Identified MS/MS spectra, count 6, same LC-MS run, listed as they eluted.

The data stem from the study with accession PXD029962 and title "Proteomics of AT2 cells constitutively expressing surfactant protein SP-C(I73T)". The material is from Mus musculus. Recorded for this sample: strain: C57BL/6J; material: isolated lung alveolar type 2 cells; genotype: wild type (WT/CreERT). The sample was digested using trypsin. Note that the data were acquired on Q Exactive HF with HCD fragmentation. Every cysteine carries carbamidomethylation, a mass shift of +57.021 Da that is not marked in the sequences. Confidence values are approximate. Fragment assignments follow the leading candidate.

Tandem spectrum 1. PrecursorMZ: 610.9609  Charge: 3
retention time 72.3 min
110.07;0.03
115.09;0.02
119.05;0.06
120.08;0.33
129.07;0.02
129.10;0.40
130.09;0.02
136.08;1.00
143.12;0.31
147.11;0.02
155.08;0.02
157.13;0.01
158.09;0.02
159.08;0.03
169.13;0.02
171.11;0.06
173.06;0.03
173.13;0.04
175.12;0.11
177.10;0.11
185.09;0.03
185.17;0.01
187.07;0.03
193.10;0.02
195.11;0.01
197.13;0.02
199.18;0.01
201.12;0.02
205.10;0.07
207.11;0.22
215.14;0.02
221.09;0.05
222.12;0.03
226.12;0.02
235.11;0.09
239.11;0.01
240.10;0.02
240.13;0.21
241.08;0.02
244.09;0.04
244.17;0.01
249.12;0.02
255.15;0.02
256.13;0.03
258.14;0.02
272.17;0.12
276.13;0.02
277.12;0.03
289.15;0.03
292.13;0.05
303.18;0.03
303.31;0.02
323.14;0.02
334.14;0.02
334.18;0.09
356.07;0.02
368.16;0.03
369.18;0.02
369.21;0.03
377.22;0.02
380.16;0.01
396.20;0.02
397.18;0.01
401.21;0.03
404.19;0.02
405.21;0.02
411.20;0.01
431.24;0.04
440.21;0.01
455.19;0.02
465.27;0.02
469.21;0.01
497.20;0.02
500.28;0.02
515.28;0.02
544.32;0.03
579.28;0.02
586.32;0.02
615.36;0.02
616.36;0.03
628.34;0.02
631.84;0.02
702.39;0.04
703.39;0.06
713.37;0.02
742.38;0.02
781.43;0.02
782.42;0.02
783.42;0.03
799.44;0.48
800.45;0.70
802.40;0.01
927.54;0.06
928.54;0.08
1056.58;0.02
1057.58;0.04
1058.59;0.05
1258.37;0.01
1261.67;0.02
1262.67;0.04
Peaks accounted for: imm. F (120.08); y1-NH3 (158.09); a2 (159.08); y1 (175.12); b2 (187.07); b3 (244.09); y2-NH3 (255.15); y2 (272.17); y3 (401.21); y4 (500.28); y5 (628.34); y6 (742.38)
Candidate peptides:
* DAGFQALEEQNQVEPR | 90%
Likely co-fragmented peptide: GIYAYGFEKPSAIQQR [z=3] - b2 (171.11); y2 (303.18); b3 (334.18); b4 (405.21); y3 (431.24); y4 (544.32); y5 (615.36); y6 (702.39); y7 (799.44); y8 (927.54); y9 (1056.58)

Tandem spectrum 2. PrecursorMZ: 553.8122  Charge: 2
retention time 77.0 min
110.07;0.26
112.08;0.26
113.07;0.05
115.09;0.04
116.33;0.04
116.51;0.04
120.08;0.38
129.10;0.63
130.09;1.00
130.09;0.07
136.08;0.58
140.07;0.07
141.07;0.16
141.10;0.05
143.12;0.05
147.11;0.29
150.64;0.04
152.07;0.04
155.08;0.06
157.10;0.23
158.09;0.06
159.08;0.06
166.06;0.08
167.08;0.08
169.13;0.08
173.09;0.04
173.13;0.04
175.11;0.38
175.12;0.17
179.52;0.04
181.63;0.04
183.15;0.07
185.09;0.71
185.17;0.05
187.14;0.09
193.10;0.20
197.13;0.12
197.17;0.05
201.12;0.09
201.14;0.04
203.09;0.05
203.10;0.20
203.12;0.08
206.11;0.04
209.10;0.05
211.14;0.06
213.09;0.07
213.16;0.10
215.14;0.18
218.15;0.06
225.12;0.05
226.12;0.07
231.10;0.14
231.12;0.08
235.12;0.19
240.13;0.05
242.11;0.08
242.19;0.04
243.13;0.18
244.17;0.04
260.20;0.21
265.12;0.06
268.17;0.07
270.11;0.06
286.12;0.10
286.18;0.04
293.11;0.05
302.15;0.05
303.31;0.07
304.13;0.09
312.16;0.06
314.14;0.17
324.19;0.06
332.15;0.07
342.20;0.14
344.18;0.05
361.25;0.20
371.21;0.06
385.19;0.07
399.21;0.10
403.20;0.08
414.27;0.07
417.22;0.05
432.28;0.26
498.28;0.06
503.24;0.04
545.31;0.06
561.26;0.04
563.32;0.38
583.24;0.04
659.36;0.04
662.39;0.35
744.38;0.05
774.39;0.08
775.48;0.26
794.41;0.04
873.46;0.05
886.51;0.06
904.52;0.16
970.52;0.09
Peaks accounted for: y1-H2O (129.10); y1-NH3 (130.09); y1 (147.11); a2 (175.11); b2-H2O (185.09); b2 (203.10); y2-H2O (242.19); y2 (260.20); internal ATL-H2O (268.17); internal MAT-H2O (286.12); internal ATL (286.18); internal VMA (302.15); internal MAT (304.13); b3-H2O (314.14); internal ELV-H2O (324.19); b3 (332.15); internal ELV (342.20); internal TEL (344.18); y3 (361.25); internal VMAT (403.20); y4-H2O (414.27); internal MATL (417.22); y4 (432.28); y5-H2O (545.31); y5 (563.32); y6 (662.39); y7 (775.48); y8-H2O (886.51); y8 (904.52)
Candidate peptides:
* TTELVMATLK | 99%

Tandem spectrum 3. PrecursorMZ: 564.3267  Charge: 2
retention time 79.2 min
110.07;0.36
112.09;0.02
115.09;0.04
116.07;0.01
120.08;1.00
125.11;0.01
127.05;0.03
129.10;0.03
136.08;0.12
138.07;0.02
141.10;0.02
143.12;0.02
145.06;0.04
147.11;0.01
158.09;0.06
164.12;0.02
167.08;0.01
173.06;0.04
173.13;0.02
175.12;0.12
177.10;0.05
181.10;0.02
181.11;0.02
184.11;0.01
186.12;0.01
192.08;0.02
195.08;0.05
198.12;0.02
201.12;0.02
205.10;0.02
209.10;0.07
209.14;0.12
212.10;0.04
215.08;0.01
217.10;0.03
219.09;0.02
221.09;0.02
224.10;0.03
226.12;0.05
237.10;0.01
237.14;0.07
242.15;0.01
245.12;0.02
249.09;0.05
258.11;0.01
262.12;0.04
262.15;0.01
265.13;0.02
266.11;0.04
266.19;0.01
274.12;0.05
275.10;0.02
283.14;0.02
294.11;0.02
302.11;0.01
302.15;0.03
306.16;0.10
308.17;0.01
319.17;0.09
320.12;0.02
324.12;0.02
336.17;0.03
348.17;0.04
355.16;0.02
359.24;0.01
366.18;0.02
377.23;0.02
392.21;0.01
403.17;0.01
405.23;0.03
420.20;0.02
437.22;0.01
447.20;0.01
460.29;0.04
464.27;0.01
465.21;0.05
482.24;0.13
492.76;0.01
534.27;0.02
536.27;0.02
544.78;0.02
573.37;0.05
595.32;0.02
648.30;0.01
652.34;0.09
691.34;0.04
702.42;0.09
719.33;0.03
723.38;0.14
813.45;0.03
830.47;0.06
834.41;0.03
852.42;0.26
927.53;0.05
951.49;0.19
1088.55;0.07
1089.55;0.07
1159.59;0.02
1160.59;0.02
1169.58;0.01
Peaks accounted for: imm. R-NH3 (112.09); y1-NH3 (158.09); a2 (173.13); y1 (175.12); b2 (201.12); y3 (359.24); y4 (460.29); y8++ (464.27); y5 (573.37); y6 (702.42); y7-NH3 (813.45); y7 (830.47); y8 (927.53)
Candidate peptides:
* LSPQELTALR | 90%
Likely co-fragmented peptide: DGFNPAHVEAGLYGSR [z=3] - b2 (173.06); y2 (262.15); y3 (319.17); b3 (320.12); y4 (482.24); y5 (595.32); y6 (652.34); y7 (723.38); y8 (852.42); y9 (951.49); y10 (1088.55); y11 (1159.59)

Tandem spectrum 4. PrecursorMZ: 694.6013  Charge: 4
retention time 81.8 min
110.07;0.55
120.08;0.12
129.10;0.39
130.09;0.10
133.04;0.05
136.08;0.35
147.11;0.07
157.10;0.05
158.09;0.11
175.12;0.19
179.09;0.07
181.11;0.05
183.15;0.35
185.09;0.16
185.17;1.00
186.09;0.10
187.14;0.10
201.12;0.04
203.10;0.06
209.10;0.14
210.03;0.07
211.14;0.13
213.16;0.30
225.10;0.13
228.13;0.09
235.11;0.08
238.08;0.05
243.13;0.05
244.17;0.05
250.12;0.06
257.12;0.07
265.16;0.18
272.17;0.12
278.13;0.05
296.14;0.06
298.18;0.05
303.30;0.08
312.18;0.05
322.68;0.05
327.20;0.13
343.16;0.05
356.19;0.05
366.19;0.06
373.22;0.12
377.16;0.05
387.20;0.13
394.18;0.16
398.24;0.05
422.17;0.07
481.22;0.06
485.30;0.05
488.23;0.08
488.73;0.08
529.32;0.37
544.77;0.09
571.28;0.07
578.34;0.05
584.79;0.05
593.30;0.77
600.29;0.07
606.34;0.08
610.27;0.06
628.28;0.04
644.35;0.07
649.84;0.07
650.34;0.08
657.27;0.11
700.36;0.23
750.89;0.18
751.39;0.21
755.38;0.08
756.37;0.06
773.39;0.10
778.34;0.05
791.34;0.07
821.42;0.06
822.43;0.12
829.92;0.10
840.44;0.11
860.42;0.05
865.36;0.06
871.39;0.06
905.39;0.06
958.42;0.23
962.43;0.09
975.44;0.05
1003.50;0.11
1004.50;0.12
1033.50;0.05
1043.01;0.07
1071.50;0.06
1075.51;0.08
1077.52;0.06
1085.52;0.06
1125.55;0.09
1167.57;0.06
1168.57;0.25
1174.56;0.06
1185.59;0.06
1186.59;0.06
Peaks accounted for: imm. H (110.07); imm. F (120.08); imm. Y (136.08); y1-NH3 (158.09); y1 (175.12); internal AH-CO (181.11); internal LP-CO (183.15); internal TT-H2O (185.09); a2 (185.17); internal NA (186.09); internal IS (201.12); internal TT (203.10); internal AH (209.10); internal LP (211.14); b2 (213.16); internal HS (225.10); internal IN (228.13); internal SF (235.11); internal NAA (257.12); y4++ (265.16); y2 (272.17); internal AHS-H2O (278.13); internal AHS (296.14); internal PIS (298.18); y5++ (322.68); b3 (327.20); y3-NH3 (356.19); y3 (373.22); y6++ (387.20); internal NAAH (394.18); b4 (398.24); y8++ (488.23); y8++ isotope (488.73); y4 (529.32); y9++ (544.77); a6 (578.34); y10-NH3++ (584.79); y10++ (593.30); b6 (606.34); y5 (644.35); y11++ (649.84); internal PISDED (657.27); y12++ (700.36); y13++ (750.89); y13++ isotope (751.39); y6-H2O (755.38); y6 (773.39); y15-NH3++ (821.42); b8-H2O (822.43); y15++ (829.92); b8 (840.44); y7-NH3 (871.39); y8-NH3 (958.42); y8 (975.44); b9 (1003.50); b9 isotope (1004.50); y18-NH3++ (1033.50); y9-NH3 (1071.50); y19++ (1085.52); y10-H2O (1167.57); y10-NH3 (1168.57); b11 (1174.56); y10 (1185.59); y10 isotope (1186.59)
Candidate peptides:
* VINAAHSFYNGTTTLPISDEDRTPR | 99%

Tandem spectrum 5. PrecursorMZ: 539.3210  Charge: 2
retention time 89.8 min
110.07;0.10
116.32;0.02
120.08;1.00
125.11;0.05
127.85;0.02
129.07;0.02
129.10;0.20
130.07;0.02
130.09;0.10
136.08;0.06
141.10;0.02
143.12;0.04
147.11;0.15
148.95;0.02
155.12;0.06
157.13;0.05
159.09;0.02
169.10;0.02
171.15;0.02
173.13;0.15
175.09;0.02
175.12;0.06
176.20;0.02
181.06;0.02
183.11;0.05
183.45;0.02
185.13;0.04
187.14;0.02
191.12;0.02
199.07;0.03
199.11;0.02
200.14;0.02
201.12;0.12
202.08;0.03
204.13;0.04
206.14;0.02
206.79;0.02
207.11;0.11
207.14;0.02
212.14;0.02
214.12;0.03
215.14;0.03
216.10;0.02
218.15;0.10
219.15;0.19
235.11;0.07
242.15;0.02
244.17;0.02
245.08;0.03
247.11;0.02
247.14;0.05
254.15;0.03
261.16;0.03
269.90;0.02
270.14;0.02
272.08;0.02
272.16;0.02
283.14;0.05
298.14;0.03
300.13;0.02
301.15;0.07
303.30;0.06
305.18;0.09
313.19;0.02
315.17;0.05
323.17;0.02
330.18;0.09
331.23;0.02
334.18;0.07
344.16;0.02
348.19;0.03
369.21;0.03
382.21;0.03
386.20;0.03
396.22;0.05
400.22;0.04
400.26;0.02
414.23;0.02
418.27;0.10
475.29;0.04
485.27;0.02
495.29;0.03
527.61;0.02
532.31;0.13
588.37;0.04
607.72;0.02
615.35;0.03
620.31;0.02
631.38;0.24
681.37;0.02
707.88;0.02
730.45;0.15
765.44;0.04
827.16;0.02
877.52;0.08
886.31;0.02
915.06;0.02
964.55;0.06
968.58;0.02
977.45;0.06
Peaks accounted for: imm. F (120.08); y1-H2O (129.10); y1-NH3 (130.09); y1 (147.11); internal LA-CO (157.13); a2 (173.13); b2-H2O (183.11); internal LA (185.13); y2-H2O (200.14); b2 (201.12); internal NS (202.08); internal SF-CO (207.11); internal VN (214.12); y2 (218.15); internal FV-CO (219.15); internal SF (235.11); internal FV (247.14); internal SLA-H2O (254.15); internal SLA (272.16); internal VNS-H2O (283.14); internal VNS (301.15); internal VVN (313.19); internal NSL (315.17); b3-H2O (330.18); y3 (331.23); internal SFV (334.18); b3 (348.19); internal NSLA (386.20); internal VVNS (400.22); y4-H2O (400.26); internal VNSL (414.23); y4 (418.27); y5 (532.31); y6 (631.38); y7 (730.45); y8 (877.52); y9 (964.55)
Candidate peptides:
* LSFVVNSLAK | 99%

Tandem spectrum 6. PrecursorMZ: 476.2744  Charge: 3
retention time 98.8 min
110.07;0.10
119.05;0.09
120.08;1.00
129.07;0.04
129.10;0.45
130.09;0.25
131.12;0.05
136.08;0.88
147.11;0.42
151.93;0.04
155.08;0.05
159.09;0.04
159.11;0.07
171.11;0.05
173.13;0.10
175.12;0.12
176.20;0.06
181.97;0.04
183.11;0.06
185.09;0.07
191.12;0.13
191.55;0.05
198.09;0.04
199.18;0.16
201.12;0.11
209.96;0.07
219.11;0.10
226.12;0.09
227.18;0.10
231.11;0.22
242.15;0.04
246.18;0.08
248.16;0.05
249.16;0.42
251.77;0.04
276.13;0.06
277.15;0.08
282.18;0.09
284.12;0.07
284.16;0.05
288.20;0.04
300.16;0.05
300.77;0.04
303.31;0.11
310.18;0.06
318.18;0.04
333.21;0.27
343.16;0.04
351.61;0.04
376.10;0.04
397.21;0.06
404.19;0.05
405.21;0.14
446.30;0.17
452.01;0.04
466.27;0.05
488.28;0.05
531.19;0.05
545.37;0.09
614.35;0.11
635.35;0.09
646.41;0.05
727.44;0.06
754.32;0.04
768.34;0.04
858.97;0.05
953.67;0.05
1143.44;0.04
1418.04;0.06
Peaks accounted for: imm. F (120.08); y1-H2O (129.10); y1-NH3 (130.09); imm. Y (136.08); y1 (147.11); internal TV-CO (173.13); internal TV-H2O (183.11); internal TV (201.12); internal IQ (242.15); y2 (246.18); a2 (249.16); internal QF (276.13); b2 (277.15); y3 (333.21); internal QFQ (404.19); b3 (405.21); y4 (446.30); y5 (545.37); y6 (646.41)
Candidate peptides:
* YIQFQTTVISVK | 90%